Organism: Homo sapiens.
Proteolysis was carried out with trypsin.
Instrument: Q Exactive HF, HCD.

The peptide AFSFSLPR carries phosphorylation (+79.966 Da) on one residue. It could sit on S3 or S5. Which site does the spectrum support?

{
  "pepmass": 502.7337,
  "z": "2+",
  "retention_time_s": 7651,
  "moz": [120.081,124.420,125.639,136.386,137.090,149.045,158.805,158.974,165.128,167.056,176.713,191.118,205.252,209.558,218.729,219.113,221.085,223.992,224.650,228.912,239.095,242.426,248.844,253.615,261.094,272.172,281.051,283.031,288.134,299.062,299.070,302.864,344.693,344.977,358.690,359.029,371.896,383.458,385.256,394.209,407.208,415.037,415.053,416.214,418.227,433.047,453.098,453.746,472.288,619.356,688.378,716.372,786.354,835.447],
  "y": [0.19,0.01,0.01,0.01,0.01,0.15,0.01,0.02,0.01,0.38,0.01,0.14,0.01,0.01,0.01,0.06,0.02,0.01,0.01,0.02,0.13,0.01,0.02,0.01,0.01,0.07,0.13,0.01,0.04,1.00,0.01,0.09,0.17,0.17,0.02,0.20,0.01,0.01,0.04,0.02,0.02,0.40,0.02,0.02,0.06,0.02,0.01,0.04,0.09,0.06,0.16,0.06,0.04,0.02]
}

The answer is S3, corresponding to AFS(ph)FSLPR. A modification at S3 accounts for y4 at 472.288 and y5 at 619.356, whereas one at S5 does not.

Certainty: 99%
Matched peaks: y2 272.17 | y3 385.26 | y4 472.29 | y5 619.36 | y6 786.35 | b2 219.11 | y6-H3PO4 688.38 | y6-H3PO4(2+) 344.69 | y7-H3PO4 835.45 | y7-H3PO4(2+) 418.23 | b3-H3PO4 288.13 | a2 191.12 | p-H3PO4(2+) 453.75 | Imm-F 120.08